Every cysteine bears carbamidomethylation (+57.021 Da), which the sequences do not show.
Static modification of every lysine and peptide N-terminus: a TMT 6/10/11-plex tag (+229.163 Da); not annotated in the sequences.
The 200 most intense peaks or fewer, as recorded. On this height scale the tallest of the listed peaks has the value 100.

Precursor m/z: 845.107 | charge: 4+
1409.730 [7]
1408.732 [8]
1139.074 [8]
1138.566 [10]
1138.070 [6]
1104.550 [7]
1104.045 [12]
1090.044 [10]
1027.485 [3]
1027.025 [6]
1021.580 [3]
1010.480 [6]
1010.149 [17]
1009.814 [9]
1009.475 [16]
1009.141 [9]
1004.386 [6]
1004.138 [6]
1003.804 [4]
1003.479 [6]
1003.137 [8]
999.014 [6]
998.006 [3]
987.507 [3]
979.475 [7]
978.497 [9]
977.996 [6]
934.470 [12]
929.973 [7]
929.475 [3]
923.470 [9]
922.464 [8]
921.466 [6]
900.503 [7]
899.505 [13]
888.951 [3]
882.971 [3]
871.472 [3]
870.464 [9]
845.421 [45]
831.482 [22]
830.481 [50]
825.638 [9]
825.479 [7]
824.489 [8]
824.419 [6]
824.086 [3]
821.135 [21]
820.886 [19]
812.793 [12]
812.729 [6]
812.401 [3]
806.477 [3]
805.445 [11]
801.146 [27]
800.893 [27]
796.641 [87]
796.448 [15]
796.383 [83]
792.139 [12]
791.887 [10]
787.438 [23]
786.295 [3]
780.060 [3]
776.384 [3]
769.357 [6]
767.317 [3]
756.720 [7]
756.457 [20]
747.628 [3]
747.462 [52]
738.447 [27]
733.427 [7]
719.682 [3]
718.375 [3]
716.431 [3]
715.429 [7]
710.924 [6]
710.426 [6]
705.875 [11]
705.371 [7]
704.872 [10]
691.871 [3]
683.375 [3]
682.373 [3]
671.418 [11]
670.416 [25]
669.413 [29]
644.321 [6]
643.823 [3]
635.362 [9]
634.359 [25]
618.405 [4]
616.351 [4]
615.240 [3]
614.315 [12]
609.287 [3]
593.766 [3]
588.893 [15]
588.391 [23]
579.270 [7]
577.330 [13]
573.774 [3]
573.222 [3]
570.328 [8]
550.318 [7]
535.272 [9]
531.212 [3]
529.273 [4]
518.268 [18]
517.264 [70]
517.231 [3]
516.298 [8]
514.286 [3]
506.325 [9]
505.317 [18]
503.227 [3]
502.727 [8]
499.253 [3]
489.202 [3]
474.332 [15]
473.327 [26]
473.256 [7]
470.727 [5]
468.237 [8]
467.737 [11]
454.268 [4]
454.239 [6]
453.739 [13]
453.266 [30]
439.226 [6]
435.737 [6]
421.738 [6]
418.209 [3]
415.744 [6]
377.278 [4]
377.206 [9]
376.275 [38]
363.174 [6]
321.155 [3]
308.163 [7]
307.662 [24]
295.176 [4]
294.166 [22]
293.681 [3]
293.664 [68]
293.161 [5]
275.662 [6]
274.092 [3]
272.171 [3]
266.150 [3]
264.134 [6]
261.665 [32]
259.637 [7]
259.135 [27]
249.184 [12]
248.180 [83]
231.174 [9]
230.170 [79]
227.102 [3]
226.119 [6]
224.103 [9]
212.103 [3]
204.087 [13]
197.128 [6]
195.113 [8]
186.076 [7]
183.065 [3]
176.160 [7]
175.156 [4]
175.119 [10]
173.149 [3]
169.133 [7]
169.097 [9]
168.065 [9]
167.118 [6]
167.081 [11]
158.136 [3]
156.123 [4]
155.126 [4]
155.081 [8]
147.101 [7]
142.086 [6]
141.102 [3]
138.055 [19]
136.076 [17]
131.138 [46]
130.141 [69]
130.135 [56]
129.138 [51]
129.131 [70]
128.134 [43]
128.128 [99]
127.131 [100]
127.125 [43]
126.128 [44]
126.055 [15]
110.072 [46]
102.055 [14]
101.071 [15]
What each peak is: y1 +K 376.275; y2 +E 505.317; y3 +E 634.359; y4 +V 733.427; y5 +P 830.481; y5²⁺ 415.744; b1 +M(ox) 377.206; b3 +AS(ph) 615.240; y3-H2O 616.351; y6-H3PO4 899.505; y6-H2O 979.475; y7-H3PO4²⁺ 514.286; y10-H3PO4 1408.732; y10-H3PO4²⁺ 704.872; b3-H3PO4 517.264; b4-H3PO4 614.315; imm Q 101.071; imm E 102.055; imm H 110.072; tag ion 230.170; reporter 126.128; reporter 127.125; reporter 127.131; reporter 128.128; reporter 128.134; reporter 129.131; reporter 129.138; reporter 130.135; reporter 130.141; reporter 131.138; tag ion iso1 231.174; y1 iso1 377.278; y2 iso1 506.325; b3-H3PO4 iso1 518.268; y3 iso1 635.362; y10-H3PO4²⁺ iso1 705.371; y10-H3PO4²⁺ iso2 705.875; y5 iso1 831.482; y6-H3PO4 iso1 900.503; y10-H3PO4 iso1 1409.730
Proposed peptide: M(ox)AS(ph)PPPS(ph)GPPSAAHT(ph)PFHQS(ph)PVEEK
Posterior probability: 55%
Also possible: M(ox)AS(ph)PPPSGPPS(ph)AAHT(ph)PFHQS(ph)PVEEK (confidence 25%); M(ox)AS(ph)PPPS(ph)GPPS(ph)AAHTPFHQS(ph)PVEEK (confidence 5%)
The fragments leave the site open.
Taxon: Mus musculus

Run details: Sampled organism(s): Mus musculus. The digest was prepared with trypsin. Fragmentation | HCD.